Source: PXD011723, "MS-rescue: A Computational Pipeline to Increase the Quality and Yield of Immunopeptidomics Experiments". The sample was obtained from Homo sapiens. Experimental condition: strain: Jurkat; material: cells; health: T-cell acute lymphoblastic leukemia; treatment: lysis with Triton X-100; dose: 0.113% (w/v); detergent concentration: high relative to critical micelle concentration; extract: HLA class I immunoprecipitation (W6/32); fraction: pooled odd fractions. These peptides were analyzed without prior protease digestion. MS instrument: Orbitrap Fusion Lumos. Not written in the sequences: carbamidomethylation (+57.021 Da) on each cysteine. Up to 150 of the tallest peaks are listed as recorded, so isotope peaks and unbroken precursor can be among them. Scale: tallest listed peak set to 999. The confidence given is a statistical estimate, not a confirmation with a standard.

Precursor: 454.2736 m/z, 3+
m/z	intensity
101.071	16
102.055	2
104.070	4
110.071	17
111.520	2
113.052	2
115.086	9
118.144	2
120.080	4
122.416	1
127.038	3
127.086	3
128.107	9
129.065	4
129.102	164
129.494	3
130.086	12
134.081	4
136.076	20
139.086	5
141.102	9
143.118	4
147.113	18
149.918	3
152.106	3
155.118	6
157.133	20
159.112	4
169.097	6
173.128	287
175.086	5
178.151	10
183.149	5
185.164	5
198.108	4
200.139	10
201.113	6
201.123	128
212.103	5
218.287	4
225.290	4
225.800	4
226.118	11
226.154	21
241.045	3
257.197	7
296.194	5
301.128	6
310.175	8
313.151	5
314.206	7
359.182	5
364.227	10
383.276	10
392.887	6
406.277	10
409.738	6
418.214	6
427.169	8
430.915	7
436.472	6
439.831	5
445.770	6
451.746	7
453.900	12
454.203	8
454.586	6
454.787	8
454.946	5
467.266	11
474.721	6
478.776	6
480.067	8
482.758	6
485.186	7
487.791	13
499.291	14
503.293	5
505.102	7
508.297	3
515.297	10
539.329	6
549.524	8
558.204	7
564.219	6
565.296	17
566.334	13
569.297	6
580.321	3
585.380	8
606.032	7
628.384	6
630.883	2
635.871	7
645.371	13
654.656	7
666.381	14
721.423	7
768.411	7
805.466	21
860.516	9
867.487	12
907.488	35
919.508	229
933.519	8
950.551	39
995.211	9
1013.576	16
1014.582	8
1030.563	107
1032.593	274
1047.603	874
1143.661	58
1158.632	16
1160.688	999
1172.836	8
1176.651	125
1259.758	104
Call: TVLPQSIYRRK
Est. probability: 99%
Mods: none; Monoisotopic mass: 1359.7987 Da; Precursor error: +0.2 ppm; Protein match: Coiled-coil domain-containing protein 152 (CCDC152, Q4G0S7); Measured neutral mass: 1359.799 Da; Order not shown by the fragments: Q5-R10
Assigned peaks:
147.113,y1
950.551,y7
1047.603,y8
1160.688,y9
1259.758,y10
201.123,b2
314.206,b3
129.102,y1-18
130.086,y1-17
805.466,y6-17
933.519,y7-17
467.266,y7-17^2
515.297,y8-18^2
1143.661,y9-17
296.194,b3-18
721.423,b7-18
173.128,a2
226.118,int PQ
313.151,int PQS
101.071,immonium Q
136.076,immonium Y